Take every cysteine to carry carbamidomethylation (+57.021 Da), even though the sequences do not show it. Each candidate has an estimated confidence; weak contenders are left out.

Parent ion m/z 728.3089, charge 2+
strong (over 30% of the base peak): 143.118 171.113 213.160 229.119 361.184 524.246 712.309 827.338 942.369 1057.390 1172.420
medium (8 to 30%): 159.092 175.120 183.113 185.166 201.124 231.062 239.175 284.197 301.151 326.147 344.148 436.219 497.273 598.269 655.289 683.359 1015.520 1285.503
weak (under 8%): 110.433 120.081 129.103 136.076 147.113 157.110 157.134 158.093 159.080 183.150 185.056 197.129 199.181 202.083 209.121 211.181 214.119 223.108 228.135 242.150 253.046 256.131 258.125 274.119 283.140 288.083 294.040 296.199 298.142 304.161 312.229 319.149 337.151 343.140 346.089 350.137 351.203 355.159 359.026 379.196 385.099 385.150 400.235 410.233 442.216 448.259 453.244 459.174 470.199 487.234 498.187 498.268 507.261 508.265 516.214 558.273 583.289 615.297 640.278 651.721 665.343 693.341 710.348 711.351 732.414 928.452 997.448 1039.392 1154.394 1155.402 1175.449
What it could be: {"GLLDDDDGMYGER": "99%"}
Modified residues: none
Chemical formula: C59H90N16O25S
Error: +3.3 ppm
Share of listed intensity explained: 67%
From protein: Protein phosphatase 1 regulatory subunit 15A (PPP1R15A, O75807)
Order taken from the database: G1-L2
Assigned peaks: 712.309 = y_6 | 143.118 = a_2 | 1172.420 = y_10 | 524.246 = y_4 | 1057.390 = y_9 | 171.113 = b_2 | 361.184 = y_3 | 827.338 = y_7 | 942.369 = y_8 | 229.119 = int(LD) | 175.120 = y_1 | 655.289 = y_5 | 1285.503 = y_11 | 201.124 = int(LD-CO) | 344.148 = int(LDD) | 231.062 = int(DD) | 284.197 = b_3 | 346.089 = int(DDD) | 1155.402 = y_10-NH3 | 136.076 = immonium Y | 459.174 = int(LDDD) | 304.161 = y_2 | 288.083 = int(DDG) | 350.137 = int(YGE) | 158.093 = y_1-NH3 | 157.110 = y_1-H2O

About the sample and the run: The sample is from Homo sapiens. Fragmentation: HCD.